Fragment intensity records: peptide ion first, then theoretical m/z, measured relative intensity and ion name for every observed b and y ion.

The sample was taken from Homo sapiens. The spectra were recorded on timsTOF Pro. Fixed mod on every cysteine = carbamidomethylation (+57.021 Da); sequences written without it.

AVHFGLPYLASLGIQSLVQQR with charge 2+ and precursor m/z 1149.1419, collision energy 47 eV
308.172,0.360 b3
431.236,0.302 y3
455.240,0.331 b4
512.262,0.798 b5
530.305,0.273 y4
625.346,1.000 b6
722.398,0.230 b7
730.421,0.475 y6
858.479,0.295 y7
885.462,0.086 b8
998.546,0.158 b9
1028.585,0.360 y9
1141.669,0.468 y10
1228.701,0.374 y11
1326.720,0.309 b13
1412.822,0.245 y13

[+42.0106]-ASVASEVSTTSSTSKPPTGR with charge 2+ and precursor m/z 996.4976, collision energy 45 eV
300.155,0.522 b3
371.193,0.469 b4
430.241,0.513 y4
458.225,0.705 b5
527.294,1.000 y5
587.267,0.635 b6
655.389,0.235 y6
686.336,0.617 b7
742.421,0.696 y7
843.468,0.748 y8
930.500,0.270 y9
975.463,0.513 b10
1017.532,0.313 y10
1118.580,0.409 y11
1306.660,0.383 y13
1405.728,0.365 y14

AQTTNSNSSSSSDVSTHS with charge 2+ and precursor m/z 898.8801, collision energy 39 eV
301.151,0.747 b3
431.188,0.634 y4
516.241,0.141 b5
717.316,0.465 b7
906.380,0.141 y9
1080.444,1.000 y11
1496.609,0.408 y15
1597.657,0.183 y16

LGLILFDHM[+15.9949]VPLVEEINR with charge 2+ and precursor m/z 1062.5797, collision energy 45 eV
284.197,0.115 b3
397.281,0.885 b4
402.246,0.865 y3
510.365,0.448 b5
531.289,1.000 y4
657.433,0.510 b6
660.331,0.812 y5
759.400,0.312 y6
772.460,0.510 b7
909.519,0.240 b8
969.536,0.708 y8
1056.555,0.542 b9
1068.605,0.635 y9
1215.640,0.573 y10
1352.699,0.260 y11
1467.726,0.448 y12

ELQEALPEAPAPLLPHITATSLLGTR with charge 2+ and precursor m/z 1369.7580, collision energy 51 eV
333.188,0.455 y3
559.356,1.000 y5
571.272,0.377 b5
684.356,0.403 b6
910.452,0.130 b8
981.489,0.597 b9
1266.716,0.403 y12
1379.801,0.493 y13

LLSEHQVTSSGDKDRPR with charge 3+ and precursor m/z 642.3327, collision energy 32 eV
227.175,0.674 b2
272.172,0.378 y2
336.201,0.771 y5++
428.273,0.682 y3
465.741,0.629 y8++
543.300,0.156 y4
559.781,0.578 y10++
580.309,0.163 b5
609.315,0.519 y11++
673.345,0.459 y12++
708.367,0.333 b6
741.874,0.230 y13++
749.363,0.763 b14++
807.436,0.437 b7
849.911,0.948 y15++
906.453,0.341 y16++
908.484,0.415 b8
1017.507,1.000 y9
1118.555,0.163 y10

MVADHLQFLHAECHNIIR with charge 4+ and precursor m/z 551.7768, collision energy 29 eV
231.116,0.320 b2
288.203,0.469 y2
326.698,0.469 y5++
398.195,0.599 b7++
401.287,0.313 y3
506.753,1.000 y8++
515.330,0.408 y4
554.239,0.286 b5
575.283,0.979 y9++
631.825,0.660 y10++
632.319,0.449 b11++
652.389,0.558 y5
667.323,0.374 b6
696.840,0.340 b12++
705.359,0.612 y11++
769.388,0.286 y12++
795.382,0.388 b7
812.420,0.367 y6
825.930,0.837 y13++
902.406,0.320 b15++
941.462,0.326 y7
942.450,0.408 b8
951.973,0.578 y15++
1012.499,0.517 y8
1149.558,0.347 y9

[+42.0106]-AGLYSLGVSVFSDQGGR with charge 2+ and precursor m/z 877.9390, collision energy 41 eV
284.160,0.592 b3
289.162,0.255 y3
417.220,0.288 y4
447.224,0.342 b4
532.247,0.495 y5
534.256,0.500 b5
619.279,1.000 y6
647.340,0.359 b6
704.361,0.402 b7
766.348,0.609 y7
803.430,0.375 b8
865.416,0.212 y8
890.462,0.332 b9
952.448,0.549 y9
1051.517,0.141 y10
1108.538,0.446 y11
1221.622,0.060 y12
1308.654,0.109 y13

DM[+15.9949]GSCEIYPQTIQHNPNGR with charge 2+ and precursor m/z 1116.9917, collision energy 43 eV
407.123,1.000 b4
443.236,0.125 y4
557.279,0.550 y5
694.338,0.137 y6
696.196,0.625 b6
809.280,1.000 b7
822.397,0.650 y7
935.481,0.587 y8
972.344,0.325 b8
1261.640,0.438 y11
1424.703,0.125 y12

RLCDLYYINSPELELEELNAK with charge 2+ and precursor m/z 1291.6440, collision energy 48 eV
430.223,1.000 b3
445.277,0.600 y4
545.250,0.662 b4
574.320,0.631 y5
821.397,0.338 b6
984.461,0.338 b7
1097.545,0.323 b8

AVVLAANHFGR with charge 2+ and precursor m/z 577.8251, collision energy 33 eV
232.140,0.126 y2
270.181,0.471 b3
379.209,0.323 y3
383.265,0.111 b4
454.302,0.151 b5
516.268,0.158 y4
525.340,0.058 b6
630.311,0.556 y5
701.348,0.460 y6
772.385,1.000 y7
776.441,0.040 b8
885.469,0.595 y8
984.537,0.177 y9
1083.606,0.017 y10

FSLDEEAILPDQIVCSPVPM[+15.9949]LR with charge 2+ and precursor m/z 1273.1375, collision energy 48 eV
463.219,0.448 b4
532.291,0.914 y4
592.261,0.276 b5
631.360,0.314 y5
721.304,0.448 b6
728.412,0.876 y6
792.341,0.981 b7
815.444,0.514 y7
905.425,0.905 b8
975.475,0.400 y8
1018.509,0.886 b9
1074.543,0.476 y9
1187.628,0.200 y10
1230.589,0.267 b11
1430.713,0.095 y12
1471.731,0.305 b13
1527.766,1.000 y13
1640.850,0.428 y14

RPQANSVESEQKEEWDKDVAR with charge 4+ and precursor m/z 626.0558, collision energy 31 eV
294.677,0.772 y5++
327.670,0.937 b6++
345.224,0.279 y3
377.204,0.823 b7++
382.220,1.000 b3
453.257,0.658 b4
460.251,0.912 y4
509.751,0.570 y8++
549.762,0.810 b10++
567.300,0.759 b5
574.273,0.468 y9++
588.346,0.646 y5
638.320,0.696 y10++
654.332,0.861 b6
702.349,0.443 y11++
703.373,0.304 y6
753.400,0.620 b7
766.871,0.658 y12++
810.387,0.747 y13++
874.908,0.595 y14++
882.443,0.392 b8
889.453,0.772 y7
924.442,0.494 y15++
957.435,0.962 b16++
967.958,0.557 y16++
969.475,0.583 b9
1018.495,0.937 y8
1021.482,0.481 b17++
1024.980,0.759 y17++
1098.517,0.253 b10
1147.538,0.367 y9
1226.576,0.557 b11
1275.633,0.696 y10
1483.714,0.304 b13